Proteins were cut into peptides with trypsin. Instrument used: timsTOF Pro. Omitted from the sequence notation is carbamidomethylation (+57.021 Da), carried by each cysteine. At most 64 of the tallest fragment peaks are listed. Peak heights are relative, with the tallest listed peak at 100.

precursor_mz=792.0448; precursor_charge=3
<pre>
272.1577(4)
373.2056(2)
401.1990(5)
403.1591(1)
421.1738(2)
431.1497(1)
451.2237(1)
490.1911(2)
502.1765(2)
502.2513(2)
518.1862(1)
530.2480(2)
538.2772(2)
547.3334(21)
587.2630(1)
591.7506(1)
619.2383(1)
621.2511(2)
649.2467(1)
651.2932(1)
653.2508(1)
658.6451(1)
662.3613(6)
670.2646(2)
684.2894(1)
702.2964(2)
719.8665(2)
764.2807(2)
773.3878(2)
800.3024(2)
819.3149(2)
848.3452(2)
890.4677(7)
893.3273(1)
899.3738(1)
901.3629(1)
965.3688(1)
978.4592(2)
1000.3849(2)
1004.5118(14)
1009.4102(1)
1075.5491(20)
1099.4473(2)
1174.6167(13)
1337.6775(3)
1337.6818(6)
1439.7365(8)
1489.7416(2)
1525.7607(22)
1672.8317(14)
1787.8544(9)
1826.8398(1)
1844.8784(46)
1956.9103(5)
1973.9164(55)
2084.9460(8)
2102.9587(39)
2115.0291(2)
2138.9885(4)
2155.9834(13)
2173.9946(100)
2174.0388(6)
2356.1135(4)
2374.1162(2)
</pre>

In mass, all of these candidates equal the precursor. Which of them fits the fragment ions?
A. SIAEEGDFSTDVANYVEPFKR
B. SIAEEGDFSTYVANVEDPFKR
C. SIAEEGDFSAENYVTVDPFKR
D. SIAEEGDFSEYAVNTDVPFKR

B, SIAEEGDFSTYVANVEDPFKR.

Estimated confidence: 0.99
Explained peaks:
- 272.1577: b3
- 373.2056: a4
- 401.1990: b4
- 502.2513: a5
- 530.2480: b5
- 538.2772: y9++
- 547.3334: y4
- 587.2630: b6
- 662.3613: y5
- 702.2964: b7
- 719.8665: y12++
- 773.3878: y6-H2O
- 890.4677: y7
- 978.4592: y17-H2O++
- 1004.5118: y8
- 1075.5491: y9
- 1174.6167: y10
- 1337.6818: y11
- 1525.7607: y13
- 1672.8317: y14
- 1787.8544: y15
- 1844.8784: y16
- 1973.9164: y17
- 2084.9460: y18-H2O
- 2102.9587: y18
- 2155.9834: y19-H2O
- 2173.9946: y19
- 2374.1162: p